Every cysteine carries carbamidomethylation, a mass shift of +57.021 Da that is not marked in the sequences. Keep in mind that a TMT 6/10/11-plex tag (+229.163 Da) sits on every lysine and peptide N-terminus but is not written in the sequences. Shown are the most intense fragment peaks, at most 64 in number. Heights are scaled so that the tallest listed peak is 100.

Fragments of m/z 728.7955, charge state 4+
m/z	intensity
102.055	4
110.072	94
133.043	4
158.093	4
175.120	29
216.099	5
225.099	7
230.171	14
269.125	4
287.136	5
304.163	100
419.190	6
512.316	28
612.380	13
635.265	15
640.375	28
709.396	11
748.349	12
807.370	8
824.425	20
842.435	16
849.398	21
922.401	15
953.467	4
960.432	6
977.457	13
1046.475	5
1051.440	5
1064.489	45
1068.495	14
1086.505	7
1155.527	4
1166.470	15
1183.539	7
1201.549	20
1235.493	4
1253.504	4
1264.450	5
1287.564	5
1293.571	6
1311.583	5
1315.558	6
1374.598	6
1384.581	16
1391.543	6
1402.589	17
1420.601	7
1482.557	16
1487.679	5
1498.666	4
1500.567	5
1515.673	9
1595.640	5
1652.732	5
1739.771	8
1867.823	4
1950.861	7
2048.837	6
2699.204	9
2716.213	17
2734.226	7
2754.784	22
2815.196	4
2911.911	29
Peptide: RGS[Phospho]QS[Phospho]DEDSCSLHSQTLSEDER (75%) / RGS[Phospho]QSDEDS[Phospho]CSLHSQTLSEDER (15%)
These differ only in where the modification sits.
Protein: BLOC-2 complex member HPS5 (HPS5, Q9UPZ3)
Species: Homo sapiens
Observed mass: 2911.153 Da
Matched peaks, assuming the first: 102.055 E immonium | 110.072 H immonium | 133.043 C(cam) immonium | 158.093 y1-NH3 | 175.120 y1 | 216.099 SQ internal | 225.099 HS internal | 230.171 whole tag | 287.136 y2-NH3 | 304.163 y2 | 419.190 y3 | 512.316 b3-H3PO4 | 635.265 y5 | 640.375 b4-H3PO4 | 748.349 y6 | 807.370 b5-H3PO4 | 849.398 y7 | 922.401 b6-H3PO4 | 960.432 y8-NH3 | 977.457 y8 | 1046.475 y9-H2O | 1051.440 b7-H3PO4 | 1064.489 y9 | 1166.470 b8-H3PO4 | 1183.539 y10-H2O | 1201.549 y10 | 1253.504 b9-H3PO4 | 1264.450 b8 | 1500.567 b11-H3PO4

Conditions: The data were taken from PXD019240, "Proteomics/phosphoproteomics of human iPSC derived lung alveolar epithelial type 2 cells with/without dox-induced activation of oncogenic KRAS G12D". Sample organism: Homo sapiens. Conditions of this sample: strain: iPSC line with NKX2-1 GFP and SFTPC tdTomato reporters; material: iPSC-derived alveolar epithelial type 2 cells; genotype: doxycycline-inducible KRAS G12D in AAVS1; extract: phosphopeptide enrichment; tmt mix: doxycycline vs vehicle. The protease used was trypsin. The data come from Q Exactive HF-X. Note that fragments of known charge are reported as if singly charged.